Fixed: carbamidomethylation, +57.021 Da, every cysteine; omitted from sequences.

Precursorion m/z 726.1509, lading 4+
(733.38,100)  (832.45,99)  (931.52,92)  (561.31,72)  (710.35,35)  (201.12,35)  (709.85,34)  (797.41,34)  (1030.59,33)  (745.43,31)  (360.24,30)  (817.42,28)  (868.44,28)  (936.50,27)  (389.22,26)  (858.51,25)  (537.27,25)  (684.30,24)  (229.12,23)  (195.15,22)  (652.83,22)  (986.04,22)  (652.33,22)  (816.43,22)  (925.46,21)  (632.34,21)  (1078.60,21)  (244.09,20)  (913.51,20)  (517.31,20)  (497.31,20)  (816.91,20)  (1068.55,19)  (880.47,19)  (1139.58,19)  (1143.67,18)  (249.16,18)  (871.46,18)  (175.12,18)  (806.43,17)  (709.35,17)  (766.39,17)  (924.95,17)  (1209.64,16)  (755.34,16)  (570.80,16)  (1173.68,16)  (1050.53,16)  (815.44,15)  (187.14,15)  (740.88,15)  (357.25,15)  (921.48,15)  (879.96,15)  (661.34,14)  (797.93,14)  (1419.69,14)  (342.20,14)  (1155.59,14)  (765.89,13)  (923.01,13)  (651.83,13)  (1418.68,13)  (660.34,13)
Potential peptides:
  EVLLHNQSFSSKQLFLVVVTDKAGNK, probability 0.99
Mods: none | Chemical formula: C131H213N35O39 | Calculated monoisotopic mass: 2900.5760 Da | Source protein: Chitinase ChiA (chiA, A5FB63) | Order not shown by the fragments: E1-V2, H5-S8, S11-L14, A23-K26
Annotation:
- 201.12: a2
- 229.12: b2
- 342.20: b3
- 389.22: y4
- 517.31: y5
- 632.34: y6
- 733.38: y7
- 740.88: b13-H2O(2+)
- 806.43: b14(2+)
- 816.43: y22(3+)
- 817.42: b7-NH3
- 832.45: y8
- 871.46: b15-NH3(2+)
- 879.96: b15(2+)
- 880.47: b15(2+) 13C
- 913.51: y9-H2O
- 921.48: b8
- 931.52: y9
- 936.50: b16(2+)
- 986.04: b17(2+)
- 1030.59: y10
- 1050.53: b9-H2O
- 1068.55: b9
- 1143.67: y11
- 1155.59: b10

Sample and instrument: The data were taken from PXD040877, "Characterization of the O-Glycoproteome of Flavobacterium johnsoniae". Sample source (organism): Flavobacterium johnsoniae UW101. The sample: strain: UW101; extract: SDS-PAGE gel bands, trypsin digest. The enzyme used for digestion was trypsin. Recorded on Orbitrap Fusion Lumos.